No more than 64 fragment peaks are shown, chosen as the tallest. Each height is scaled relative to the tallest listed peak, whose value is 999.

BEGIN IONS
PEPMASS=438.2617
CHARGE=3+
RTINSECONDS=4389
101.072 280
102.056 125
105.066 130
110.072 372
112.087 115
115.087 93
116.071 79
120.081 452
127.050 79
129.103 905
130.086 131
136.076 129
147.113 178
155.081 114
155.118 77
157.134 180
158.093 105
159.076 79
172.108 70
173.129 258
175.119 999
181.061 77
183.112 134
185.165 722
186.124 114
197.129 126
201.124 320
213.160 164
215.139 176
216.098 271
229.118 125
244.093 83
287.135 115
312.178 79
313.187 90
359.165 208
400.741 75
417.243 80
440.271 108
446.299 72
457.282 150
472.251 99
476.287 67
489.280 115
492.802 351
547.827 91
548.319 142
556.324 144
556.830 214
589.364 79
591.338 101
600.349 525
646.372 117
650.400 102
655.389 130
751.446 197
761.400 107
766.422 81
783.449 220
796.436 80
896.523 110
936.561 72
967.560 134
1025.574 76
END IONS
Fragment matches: 101.072 [imm(Q)], 102.056 [imm(E)], 112.087 [imm(R-NH3)], 158.093 [y1-NH3], 173.129 [a2], 175.119 [y1], 183.112 [b2-H2O], 201.124 [b2], 287.135 [y2-NH3], 313.187 [internal QAL], 400.741 [y6²⁺], 417.243 [y3], 457.282 [y7²⁺], 492.802 [y8²⁺], 547.827 [y9-H2O²⁺], 548.319 [y9-NH3²⁺], 556.324 [y4-NH3], 556.830 [y9²⁺], 591.338 [y10-H2O²⁺], 600.349 [y10²⁺], 655.389 [y5-NH3], 783.449 [y6-NH3], 896.523 [b8], 967.560 [y8-NH3]
Ranking:
1) LSQALQVRLER (99%)
Molecular formula: C56H101N19O17
Calculated mass: 1311.7623 Da
Intensity explained: 43%
Backbone bonds with an ion: 7 of 10
From protein: Rab GTPase-binding effector protein 2 (RABEP2, Q9H5N1)
Position in protein: 531-541
Neutral mass: 1311.763 Da
Order not fixed by the main ion series: Q6-R8, L9-E10

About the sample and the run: Species: Homo sapiens. The sample: material: peripheral blood mononuclear cells; treatment: inflammatory stimulation; extract: cytoplasmic protein fraction; method: Q Exactive, shotgun LC-MS/MS. Digestion protease: trypsin. Fragmented by HCD.